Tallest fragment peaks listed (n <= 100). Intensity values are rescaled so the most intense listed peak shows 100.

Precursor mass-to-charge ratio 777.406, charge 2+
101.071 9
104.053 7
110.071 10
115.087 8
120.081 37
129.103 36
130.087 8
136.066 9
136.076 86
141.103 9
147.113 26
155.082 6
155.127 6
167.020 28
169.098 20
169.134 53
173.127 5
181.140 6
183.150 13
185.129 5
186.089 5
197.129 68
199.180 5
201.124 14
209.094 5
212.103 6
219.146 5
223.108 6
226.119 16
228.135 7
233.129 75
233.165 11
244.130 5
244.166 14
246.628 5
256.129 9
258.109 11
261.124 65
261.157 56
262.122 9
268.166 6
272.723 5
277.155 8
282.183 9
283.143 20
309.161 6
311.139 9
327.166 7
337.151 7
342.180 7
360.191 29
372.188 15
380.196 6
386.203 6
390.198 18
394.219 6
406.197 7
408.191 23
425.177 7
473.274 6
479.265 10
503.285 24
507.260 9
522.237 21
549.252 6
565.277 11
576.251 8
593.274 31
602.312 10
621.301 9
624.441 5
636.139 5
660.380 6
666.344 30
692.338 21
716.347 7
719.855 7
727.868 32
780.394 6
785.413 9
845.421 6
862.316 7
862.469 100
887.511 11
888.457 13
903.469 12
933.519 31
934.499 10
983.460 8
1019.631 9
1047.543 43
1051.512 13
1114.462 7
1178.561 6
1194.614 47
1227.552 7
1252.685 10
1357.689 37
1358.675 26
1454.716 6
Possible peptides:
  VPYFNAPVYLENK, 99%
Calculated monoisotopic mass: 1552.7926 Da
Explained intensity: 70%
Bond coverage: 11 of 12
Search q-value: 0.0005
Species: Homo sapiens
Order not fixed by the main ion series: P7-V8
Interpreted peaks:
120.08  imm. F
129.10  y1-H2O+
130.09  y1-NH3+
136.08  imm. Y
141.10  int(AP-CO)
147.11  y1+
169.10  int(AP)
169.13  a2+
186.09  int(NA)
197.13  b2+
233.13  int(PY-CO)
244.13  y2-NH3+
261.12  int(PY)
261.16  y2+
268.17  int(APV)
277.16  int(YL)
283.14  int(YF-CO)
311.14  int(YF)
342.18  b3-H2O+
360.19  b3+
372.19  y3-H2O+
390.20  y3+
406.20  int(YLE)
408.19  int(PYF)
473.27  int(PVYL)
479.27  a4+
503.29  y4+
507.26  b4+
522.24  int(PYFN)
593.27  int(PYFNA)
621.30  b5+
666.34  y5+
692.34  b6+
727.87  y12++
862.47  y7+
888.46  b8+
933.52  y8+
1047.54  y9+
1051.51  b9+
1194.61  y10+
1357.69  y11+
1454.72  y12+

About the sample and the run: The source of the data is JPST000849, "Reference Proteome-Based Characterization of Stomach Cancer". Sample organism: Homo sapiens. Experimental condition: strain: SNU-1; material: cells; health: stomach cancer; fraction: fraction 7. The proteins had been digested by trypsin. Measured on Q Exactive (HCD).